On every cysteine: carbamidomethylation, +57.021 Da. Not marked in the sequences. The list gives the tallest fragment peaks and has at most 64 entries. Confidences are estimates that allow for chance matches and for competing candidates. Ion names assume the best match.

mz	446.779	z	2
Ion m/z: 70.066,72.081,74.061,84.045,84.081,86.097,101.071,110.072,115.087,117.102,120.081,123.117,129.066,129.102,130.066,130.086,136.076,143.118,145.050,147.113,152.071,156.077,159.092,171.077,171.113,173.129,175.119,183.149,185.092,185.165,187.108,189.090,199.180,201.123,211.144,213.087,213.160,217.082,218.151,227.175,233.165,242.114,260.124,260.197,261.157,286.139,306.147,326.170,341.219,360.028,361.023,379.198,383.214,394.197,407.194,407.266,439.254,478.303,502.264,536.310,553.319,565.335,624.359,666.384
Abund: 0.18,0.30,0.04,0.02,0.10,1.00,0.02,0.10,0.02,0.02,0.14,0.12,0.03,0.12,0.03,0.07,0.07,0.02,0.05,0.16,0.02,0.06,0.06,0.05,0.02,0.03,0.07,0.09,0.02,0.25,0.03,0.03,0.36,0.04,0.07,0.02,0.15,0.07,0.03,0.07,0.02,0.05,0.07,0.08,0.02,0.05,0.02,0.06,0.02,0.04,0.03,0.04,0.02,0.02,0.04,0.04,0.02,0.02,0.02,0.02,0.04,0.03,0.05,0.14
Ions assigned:
86.097 → L/I immonium
199.180 → a2
147.113 → y1
666.384 → y6
120.081 → F immonium
129.102 → y1-H2O
84.081 → K-NH3 immonium
260.197 → y2
260.124 → TSA internal
130.086 → y1-NH3
227.175 → b2
242.114 → TSA-H2O internal
407.194 → TSAF internal
74.061 → T immonium
407.266 → y3
565.335 → y5
261.157 → FL internal
306.147 → SAF internal
233.165 → FL-CO internal
478.303 → y4
Interpretation: LITSAFLK
Confidence: firm
Close rivals: none close
Calculated monoisotopic mass: 891.5430 Da
Bond coverage: 6 of 7
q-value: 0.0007
Species: Caenorhabditis elegans

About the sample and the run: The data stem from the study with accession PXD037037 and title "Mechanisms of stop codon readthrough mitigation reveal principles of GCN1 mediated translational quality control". Species listed for the study: Caenorhabditis elegans and Homo sapiens. The peptides come from proteins digested with trypsin. How were the spectra acquired? On Q Exactive HF, using HCD.